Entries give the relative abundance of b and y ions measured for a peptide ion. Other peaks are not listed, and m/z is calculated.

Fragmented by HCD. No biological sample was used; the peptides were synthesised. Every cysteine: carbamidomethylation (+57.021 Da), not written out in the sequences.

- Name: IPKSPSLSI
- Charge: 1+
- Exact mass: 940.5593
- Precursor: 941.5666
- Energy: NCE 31
Mass,relative abundance,assignment
211.144,22,b2
219.134,9,y2
332.218,13,y3
339.239,32,b3
426.271,78,b4
516.303,99,y5
603.335,46,y6
610.356,22,b6
723.440,57,b7
731.430,32,y7
810.472,38,b8
828.483,100,y8

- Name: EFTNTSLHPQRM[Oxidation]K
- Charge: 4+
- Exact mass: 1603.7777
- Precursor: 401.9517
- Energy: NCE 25
Mass,relative abundance,assignment
277.118,4,b2
309.173,2,y7^3
338.184,99,y5^2
371.866,33,y9^3
406.713,40,y6^2
409.880,8,y10^3
437.886,88,b11^3
443.563,20,y11^3
463.255,34,y7^2
506.771,78,y8^2
557.295,100,y9^2
614.317,47,y10^2
664.841,4,y11^2
675.361,49,y5

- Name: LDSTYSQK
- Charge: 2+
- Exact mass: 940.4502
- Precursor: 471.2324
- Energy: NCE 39
Mass,relative abundance,assignment
147.113,37,y1
229.118,56,b2
275.171,29,y2
362.203,100,y3
525.267,44,y4
626.314,19,y5
713.346,56,y6
828.373,36,y7

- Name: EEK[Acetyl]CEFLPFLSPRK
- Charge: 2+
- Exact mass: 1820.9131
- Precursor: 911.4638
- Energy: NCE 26
Mass,relative abundance,assignment
400.267,9,y3
429.198,12,b3
487.299,25,y4
600.383,9,y5
718.271,3,b5
747.451,3,y6
782.421,22,y12^2
844.504,100,y7
846.943,3,y13^2
865.340,13,b6
957.588,22,y8
978.424,13,b7
1104.656,16,y9
1233.699,16,y10
1393.730,22,y11